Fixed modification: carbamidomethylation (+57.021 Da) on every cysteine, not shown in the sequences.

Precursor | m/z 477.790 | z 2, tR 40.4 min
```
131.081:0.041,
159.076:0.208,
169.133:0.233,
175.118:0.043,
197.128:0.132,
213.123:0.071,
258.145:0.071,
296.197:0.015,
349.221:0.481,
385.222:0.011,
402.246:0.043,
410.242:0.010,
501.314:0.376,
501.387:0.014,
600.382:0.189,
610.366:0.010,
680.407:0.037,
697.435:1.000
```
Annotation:
y1 +R	175.118
y3 +NL	402.246
y4 +V	501.314
y5 +V	600.382
y6 +P	697.435
y6++	349.221
b2 +TG	159.076
b3 +V	258.145
y3-NH3	385.222
y6-NH3	680.407
a2	131.081
int VP-CO	169.133
int VP	197.128
int VPV	296.197
int PVVN	410.242
Best candidate: TGVPVVNLR (99%)
Modified residues: none | Theoretical neutral mass: 953.5658 Da | Share of listed intensity explained: 97% | Observed mass: 953.565 Da | Residues whose order the peaks leave open: T1-G2, N7-L8

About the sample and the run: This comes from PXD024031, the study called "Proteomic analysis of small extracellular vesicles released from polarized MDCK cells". The specimen is from Canis lupus familiaris. Sample details: strain: MDCK; material: small extracellular vesicles (100,000 g pellet) from conditioned medium; medium: culture medium without fetal bovine serum. The sample was digested using trypsin. Recorded on Q Exactive.